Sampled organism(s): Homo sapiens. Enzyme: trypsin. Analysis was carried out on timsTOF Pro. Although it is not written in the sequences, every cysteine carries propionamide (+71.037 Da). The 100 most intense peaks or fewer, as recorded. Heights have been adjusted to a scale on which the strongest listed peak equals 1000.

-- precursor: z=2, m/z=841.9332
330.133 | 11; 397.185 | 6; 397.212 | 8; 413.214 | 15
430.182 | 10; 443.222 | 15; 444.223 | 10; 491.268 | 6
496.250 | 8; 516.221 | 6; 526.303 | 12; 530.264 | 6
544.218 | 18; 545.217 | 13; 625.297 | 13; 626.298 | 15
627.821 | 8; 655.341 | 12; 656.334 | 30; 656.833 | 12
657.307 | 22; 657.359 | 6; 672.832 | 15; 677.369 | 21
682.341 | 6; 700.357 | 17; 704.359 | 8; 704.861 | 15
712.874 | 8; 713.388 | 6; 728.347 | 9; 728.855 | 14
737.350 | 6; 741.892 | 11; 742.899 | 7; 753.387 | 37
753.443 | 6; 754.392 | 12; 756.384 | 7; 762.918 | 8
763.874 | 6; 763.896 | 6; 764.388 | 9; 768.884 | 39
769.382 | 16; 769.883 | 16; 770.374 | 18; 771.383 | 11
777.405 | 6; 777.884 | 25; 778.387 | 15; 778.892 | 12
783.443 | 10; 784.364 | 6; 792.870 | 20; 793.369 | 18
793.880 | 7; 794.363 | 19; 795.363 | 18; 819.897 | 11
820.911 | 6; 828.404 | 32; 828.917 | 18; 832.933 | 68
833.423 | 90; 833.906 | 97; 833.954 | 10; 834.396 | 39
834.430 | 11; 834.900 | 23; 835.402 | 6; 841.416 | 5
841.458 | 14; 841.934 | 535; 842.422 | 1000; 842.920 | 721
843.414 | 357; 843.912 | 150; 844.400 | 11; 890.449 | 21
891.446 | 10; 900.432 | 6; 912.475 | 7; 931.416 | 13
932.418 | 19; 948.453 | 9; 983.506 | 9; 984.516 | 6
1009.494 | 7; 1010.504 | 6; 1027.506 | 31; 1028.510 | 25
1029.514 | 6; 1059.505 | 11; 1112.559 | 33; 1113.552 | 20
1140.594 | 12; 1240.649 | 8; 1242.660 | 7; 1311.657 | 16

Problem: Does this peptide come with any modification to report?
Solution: No, none to report.

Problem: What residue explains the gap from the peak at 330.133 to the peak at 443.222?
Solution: The residue matching the gap of 113.089 is leucine or isoleucine (L/I), residue mass 113.084.

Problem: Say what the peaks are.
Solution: y3 +HEK (413.214), y4 +L (526.303), y5 +E (655.341), y6 +K (783.443), y7 +E (912.475), y8 +A (983.506), y9 +E (1112.559), y10 +K (1240.649), y11²⁺ +L (677.369), y12²⁺ +E (741.892), y13²⁺ +A (777.405), b3 +EAE (330.133), b4 +L (443.222), b6 +KE (700.357), b8 +AE (900.432), b12²⁺ (704.359), b13²⁺ +E (768.884), b6-H2O (682.341), b7-H2O (753.387), parent-H2O²⁺ (832.933), parent-NH3²⁺ (833.423), parent²⁺ (841.934), b7-H2O 13C (754.392), b13²⁺ 13C (769.382), b13²⁺ 13C2 (769.883), y8 13C (984.516)

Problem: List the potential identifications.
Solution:
  EAELKEAEKELHEK | 0.99

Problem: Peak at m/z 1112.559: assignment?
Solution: Identity of m/z 1112.559: y9 - the last 9 residues (EAEKELHEK), charge 1+.

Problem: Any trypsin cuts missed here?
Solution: 2 skipped, after K5 and K9.